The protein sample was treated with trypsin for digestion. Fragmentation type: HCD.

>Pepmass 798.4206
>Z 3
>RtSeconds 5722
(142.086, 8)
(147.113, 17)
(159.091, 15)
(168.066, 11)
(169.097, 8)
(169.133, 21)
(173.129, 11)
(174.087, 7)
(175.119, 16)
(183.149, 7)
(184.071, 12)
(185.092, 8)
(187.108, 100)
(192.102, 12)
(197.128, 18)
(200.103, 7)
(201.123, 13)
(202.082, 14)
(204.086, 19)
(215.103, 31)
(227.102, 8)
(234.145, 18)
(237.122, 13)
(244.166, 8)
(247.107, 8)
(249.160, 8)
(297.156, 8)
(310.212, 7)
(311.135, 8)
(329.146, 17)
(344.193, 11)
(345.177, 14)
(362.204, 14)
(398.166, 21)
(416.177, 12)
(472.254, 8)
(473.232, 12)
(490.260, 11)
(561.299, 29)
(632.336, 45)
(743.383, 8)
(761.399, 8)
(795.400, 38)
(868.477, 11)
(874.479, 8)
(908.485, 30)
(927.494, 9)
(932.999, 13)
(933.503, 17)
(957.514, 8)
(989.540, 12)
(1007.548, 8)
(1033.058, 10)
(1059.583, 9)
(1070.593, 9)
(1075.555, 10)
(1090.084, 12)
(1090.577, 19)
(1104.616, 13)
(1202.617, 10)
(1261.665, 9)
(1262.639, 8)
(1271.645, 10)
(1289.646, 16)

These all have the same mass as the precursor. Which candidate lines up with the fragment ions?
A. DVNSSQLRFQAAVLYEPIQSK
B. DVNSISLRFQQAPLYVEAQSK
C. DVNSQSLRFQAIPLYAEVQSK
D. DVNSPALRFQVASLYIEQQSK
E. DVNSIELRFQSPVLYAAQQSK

E fits best.

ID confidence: firm
What each peak is: {"147.113": "y1", "169.133": "int PV-28", "173.129": "int SI-28", "174.087": "int NS-28", "184.071": "int NS-18", "185.092": "int SP", "187.108": "a2", "197.128": "int PV", "200.103": "int AQ", "201.123": "int SI", "202.082": "int NS", "215.103": "b2", "234.145": "y2", "237.122": "y4-17^2", "310.212": "int PVL", "311.135": "b3-18", "329.146": "b3", "344.193": "y3-18", "345.177": "y3-17", "362.204": "y3", "398.166": "b4-18", "416.177": "b4", "472.254": "y4-18", "473.232": "y4-17", "490.260": "y4", "561.299": "y5", "632.336": "y6", "743.383": "b13^2", "795.400": "y7", "868.477": "y15^2", "908.485": "y8", "927.494": "b8", "932.999": "y16^2", "933.503": "y16^2+i", "989.540": "y17^2", "1007.548": "y9", "1033.058": "y18^2", "1090.084": "y19^2", "1090.577": "y19^2+i", "1202.617": "b10", "1271.645": "b11-18", "1289.646": "b11"}